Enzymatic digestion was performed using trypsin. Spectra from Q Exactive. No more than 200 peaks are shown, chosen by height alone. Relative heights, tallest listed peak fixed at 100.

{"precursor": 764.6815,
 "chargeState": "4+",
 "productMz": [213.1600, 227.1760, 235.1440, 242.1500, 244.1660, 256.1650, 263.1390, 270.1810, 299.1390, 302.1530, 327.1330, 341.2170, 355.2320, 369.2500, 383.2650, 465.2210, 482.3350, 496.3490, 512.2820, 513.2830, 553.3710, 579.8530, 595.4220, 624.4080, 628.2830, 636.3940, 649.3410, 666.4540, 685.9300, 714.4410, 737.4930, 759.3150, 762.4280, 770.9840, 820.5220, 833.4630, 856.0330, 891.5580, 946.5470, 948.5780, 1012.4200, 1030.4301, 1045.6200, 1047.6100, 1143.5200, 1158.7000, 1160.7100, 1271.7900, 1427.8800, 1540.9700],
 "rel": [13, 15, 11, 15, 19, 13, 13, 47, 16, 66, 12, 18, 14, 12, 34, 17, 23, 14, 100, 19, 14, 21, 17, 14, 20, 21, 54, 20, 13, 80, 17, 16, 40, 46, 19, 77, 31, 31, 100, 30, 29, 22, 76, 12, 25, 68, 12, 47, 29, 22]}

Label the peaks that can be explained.
244.1660 y2 +PK, 512.2820 y5 +PGN, 649.3410 y6 +H, 762.4280 y7 +I, 833.4630 y8 +A, 946.5470 y9 +L, 1045.6200 y10 +V, 1158.7000 y11 +L, 579.8530 y11++, 1271.7900 y12 +I, 636.3940 y12++, 685.9300 y13++ +V, 1427.8800 y14 +G, 714.4410 y14++, 1540.9700 y15 +L, 770.9840 y15++, 820.5220 y16++ +V, 856.0330 y17++ +A, 891.5580 y18++ +A, 302.1530 b3 +AMV, 465.2210 b4 +Y, 628.2830 b5 +Y, 759.3150 b6 +M, 1030.4301 b9-H2O, 1143.5200 b10-H2O, 213.1600 internal VL, 227.1760 internal II, 235.1440 internal VY-CO, 242.1500 internal AAV, 256.1650 internal IAA, 263.1390 internal VY, 270.1810 internal VLG, 299.1390 internal YY-CO, 327.1330 internal YY, 341.2170 internal AVLG, 355.2320 internal IAAV, 369.2500 internal IIAA, 383.2650 internal LGVI, 513.2830 y5 isotope

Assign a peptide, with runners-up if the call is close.
* AMVYYMSTTIIAAVLGVILVLAIHPGNPK (high, 99%)

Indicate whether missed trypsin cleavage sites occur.
No, none.

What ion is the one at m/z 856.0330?
The ion at m/z 856.0330 is y17++, corresponding to the last 17 residues (AVLGVILVLAIHPGNPK), charge 2+.